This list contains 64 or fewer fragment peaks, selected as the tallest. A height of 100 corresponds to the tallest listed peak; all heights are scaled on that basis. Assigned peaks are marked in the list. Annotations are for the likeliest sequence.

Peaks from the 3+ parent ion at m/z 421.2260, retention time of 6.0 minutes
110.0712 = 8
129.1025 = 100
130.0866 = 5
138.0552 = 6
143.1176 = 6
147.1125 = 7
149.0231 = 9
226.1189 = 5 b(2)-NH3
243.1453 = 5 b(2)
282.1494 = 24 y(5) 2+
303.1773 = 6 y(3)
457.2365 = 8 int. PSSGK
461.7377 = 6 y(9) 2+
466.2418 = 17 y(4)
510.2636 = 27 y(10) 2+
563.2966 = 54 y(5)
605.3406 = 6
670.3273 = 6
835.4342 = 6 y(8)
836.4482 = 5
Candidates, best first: {"KNPSSGKPYGAR": "99%"}
Modified residues: none | Error: -1.0 ppm | Protein: Fructose-1,6-bisphosphatase isozyme 2 (100114529, A0A7M7IPB6) | Position in protein: 235-246 | Organism: Nasonia vitripennis | Measured neutral mass: 1260.656 Da

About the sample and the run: Biological source: Nasonia vitripennis. Enzyme: trypsin. MS/MS acquired on Q Exactive HF.